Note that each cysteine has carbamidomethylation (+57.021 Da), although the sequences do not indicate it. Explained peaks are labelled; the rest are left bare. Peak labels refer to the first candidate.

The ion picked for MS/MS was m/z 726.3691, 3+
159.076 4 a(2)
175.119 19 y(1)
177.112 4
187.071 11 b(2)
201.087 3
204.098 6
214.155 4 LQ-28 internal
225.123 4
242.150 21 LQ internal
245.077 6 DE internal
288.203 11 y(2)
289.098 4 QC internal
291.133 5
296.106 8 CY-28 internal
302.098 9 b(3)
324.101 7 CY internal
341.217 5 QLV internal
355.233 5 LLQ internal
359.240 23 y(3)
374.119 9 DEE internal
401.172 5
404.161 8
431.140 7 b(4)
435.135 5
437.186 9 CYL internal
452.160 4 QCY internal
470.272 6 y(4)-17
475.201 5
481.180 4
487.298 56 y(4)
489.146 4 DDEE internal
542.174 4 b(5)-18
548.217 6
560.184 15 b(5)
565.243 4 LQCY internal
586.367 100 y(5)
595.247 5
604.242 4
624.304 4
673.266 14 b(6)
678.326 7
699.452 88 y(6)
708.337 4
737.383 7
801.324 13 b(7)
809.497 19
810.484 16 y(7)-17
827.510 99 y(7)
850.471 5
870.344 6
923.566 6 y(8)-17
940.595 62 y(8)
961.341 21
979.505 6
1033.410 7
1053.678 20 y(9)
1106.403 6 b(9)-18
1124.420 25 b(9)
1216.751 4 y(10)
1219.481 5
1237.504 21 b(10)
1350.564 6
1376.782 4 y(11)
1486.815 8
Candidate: ADDEELQCYLLQLVQALR, very high
Modified residues: only the fixed ones
Theoretical neutral mass: 2176.0834 Da
Precursor mass error: +0.9 ppm
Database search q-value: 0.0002
Order not fixed by the main ion series: A1-D2

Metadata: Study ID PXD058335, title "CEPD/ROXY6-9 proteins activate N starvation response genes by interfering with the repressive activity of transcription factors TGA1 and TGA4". The specimen is from Arabidopsis thaliana. Experimental condition: strain: Col-0; material: root; treatment: biotin 150 µM, 1 h; extract: streptavidin pull-down of biotinylated proteins. Digestion was done with trypsin. Mass spectrometer: Q Exactive HF. Charge deconvolution was applied to those fragments whose charge was readable.